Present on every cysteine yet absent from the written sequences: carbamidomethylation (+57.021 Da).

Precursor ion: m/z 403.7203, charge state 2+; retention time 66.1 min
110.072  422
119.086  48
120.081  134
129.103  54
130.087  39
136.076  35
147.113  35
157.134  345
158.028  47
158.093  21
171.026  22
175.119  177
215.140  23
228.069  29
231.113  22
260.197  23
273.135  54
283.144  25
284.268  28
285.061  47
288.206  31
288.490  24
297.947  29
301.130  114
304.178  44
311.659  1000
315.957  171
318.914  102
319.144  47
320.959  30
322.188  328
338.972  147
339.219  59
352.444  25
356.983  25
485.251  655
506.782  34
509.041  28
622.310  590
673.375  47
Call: AIHYFR (0.85)
Mods: none; Molecular formula: C39H55N11O8; Theoretical neutral mass: 805.4235 Da; Mass error: +3.1 ppm; Backbone bonds with an ion: 4 of 5; Precursor neutral mass: 805.426 Da; Order not fixed by the main ion series: A1-I2
Ion assignments: 175.119 y1, 622.310 y4, 311.659 y4^2, 322.188 b3, 485.251 b4, 158.093 y1-17, 304.178 b3-18, 157.134 a2, 273.135 int. HY-28, 301.130 int. HY, 110.072 imm H, 120.081 imm F, 136.076 imm Y

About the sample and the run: Source species: Homo sapiens. Peptide fragmentation: HCD.